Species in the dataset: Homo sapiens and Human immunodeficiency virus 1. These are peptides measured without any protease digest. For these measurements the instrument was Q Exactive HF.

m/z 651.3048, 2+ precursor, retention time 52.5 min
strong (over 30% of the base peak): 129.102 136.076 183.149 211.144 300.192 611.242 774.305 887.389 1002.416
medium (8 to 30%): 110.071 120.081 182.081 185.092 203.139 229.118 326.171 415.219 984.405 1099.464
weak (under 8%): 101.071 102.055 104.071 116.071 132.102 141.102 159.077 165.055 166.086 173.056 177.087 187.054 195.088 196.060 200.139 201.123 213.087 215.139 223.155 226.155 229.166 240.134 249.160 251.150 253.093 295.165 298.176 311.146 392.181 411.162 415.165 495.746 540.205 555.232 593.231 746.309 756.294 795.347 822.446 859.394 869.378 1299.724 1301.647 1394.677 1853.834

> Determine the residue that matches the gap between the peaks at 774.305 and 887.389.
Observed difference: 113.084. Matching residue: leucine or isoleucine (L/I). Residue mass: 113.084.

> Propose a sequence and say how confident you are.
HGSEEAYIDPIA
Chance of being right: 0.99

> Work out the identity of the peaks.
1002.416 [b9], 774.305 [b7], 300.192 [y3], 183.149 [int PI-28], 887.389 [b8], 136.076 [Y immonium], 611.242 [b6], 211.144 [int PI], 110.071 [H immonium], 1099.464 [b10], 229.118 [int ID], 326.171 [int IDP], 415.219 [y4], 185.092 [int DP-28], 984.405 [b9-18], 203.139 [y2], 540.205 [b5], 213.087 [int DP], 392.181 [int YID], 756.294 [b7-18], 859.394 [a8], 746.309 [a7], 102.055 [E immonium], 411.162 [b4], 593.231 [b6-18], 195.088 [b2], 869.378 [b8-18], 201.123 [int ID-28]

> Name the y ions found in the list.
y2, y3 and y4.